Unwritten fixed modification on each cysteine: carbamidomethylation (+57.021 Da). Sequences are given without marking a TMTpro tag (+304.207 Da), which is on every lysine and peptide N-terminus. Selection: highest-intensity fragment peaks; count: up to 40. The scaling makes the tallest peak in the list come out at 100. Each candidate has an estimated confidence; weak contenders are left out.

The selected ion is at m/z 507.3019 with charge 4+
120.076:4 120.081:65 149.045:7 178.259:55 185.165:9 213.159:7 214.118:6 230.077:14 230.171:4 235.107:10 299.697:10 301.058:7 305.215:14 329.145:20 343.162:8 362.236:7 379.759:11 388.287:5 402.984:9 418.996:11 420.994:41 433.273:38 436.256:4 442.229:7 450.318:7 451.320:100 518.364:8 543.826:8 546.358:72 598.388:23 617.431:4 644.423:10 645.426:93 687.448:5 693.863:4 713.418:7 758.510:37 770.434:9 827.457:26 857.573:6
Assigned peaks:
451.320	y1
598.388	y2
299.697	y2(2+)
713.418	y3
770.434	y4
827.457	y5
362.236	b1
433.273	b2
546.358	b3
645.426	b4
758.510	b5
857.573	b6
518.364	a3
617.431	a4
185.165	int(LV-CO)
213.159	int(LV)
214.118	int(VN)
230.077	int(ND)
329.145	int(VND)
343.162	int(NDL)
442.229	int(IVND)
120.081	immonium F
305.215	whole tag
Call: GALVIVNDLGGDFK (confidence 99%)
Mods: only the fixed ones | Theoretical neutral mass: 2025.1756 Da | Precursor error: +1.4 ppm | Intensity explained: 74% | Bonds covered: 11 of 13 | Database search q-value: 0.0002 | Protein: Peroxisomal multifunctional enzyme type 2 (Hsd17b4, P51660) | Measured neutral mass: 2025.178 Da | Order taken from the database: N7-L9

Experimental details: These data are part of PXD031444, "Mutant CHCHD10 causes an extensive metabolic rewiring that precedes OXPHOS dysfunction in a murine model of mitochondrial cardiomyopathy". The sample comes from Mus musculus. Experimental condition: material: heart. The protein sample was treated with trypsin for digestion. Setup: Orbitrap Fusion Lumos, HCD.